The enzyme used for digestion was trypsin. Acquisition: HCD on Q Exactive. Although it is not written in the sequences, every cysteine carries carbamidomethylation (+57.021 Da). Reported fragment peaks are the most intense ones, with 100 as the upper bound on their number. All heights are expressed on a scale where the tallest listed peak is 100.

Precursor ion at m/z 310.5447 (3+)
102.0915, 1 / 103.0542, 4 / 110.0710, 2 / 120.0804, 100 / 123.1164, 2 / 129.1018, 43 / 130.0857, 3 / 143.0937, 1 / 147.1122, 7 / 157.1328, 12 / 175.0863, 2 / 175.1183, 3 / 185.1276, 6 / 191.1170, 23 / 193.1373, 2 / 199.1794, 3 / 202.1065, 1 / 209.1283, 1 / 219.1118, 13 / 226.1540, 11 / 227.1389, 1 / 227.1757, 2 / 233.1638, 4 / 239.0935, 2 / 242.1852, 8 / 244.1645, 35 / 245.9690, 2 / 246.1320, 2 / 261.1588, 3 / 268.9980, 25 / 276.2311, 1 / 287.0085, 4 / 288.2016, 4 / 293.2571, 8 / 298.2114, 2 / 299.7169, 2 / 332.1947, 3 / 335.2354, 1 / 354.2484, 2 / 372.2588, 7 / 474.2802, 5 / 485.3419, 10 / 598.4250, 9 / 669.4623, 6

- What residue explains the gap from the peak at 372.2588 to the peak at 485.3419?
  The residue mass of leucine or isoleucine (L/I) is 113.0841, which matches the gap of 113.0831.

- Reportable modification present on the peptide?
  No, none.

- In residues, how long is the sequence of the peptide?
  8 amino acid residues.

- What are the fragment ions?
  imm F 120.0804
y1-H2O 129.1018
y1-NH3 130.0857
y1 147.1122
int(AI-CO) 157.1328
int(AI) 185.1276
int(FA-CO) 191.1170
int(IL-CO) 199.1794
int(FA) 219.1118
y2-H2O 226.1540
y2-NH3 227.1389
int(IL) 227.1757
a2 233.1638
int(LK) 242.1852
y2 244.1645
b2 261.1588
int(AIL) 298.2114
y5²⁺ 299.7169
b3 332.1947
y6²⁺ 335.2354
y3-H2O 354.2484
y3 372.2588
y4 485.3419
y5 598.4250
y6 669.4623

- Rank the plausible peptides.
  IFAILKPK
Reliability: 0.99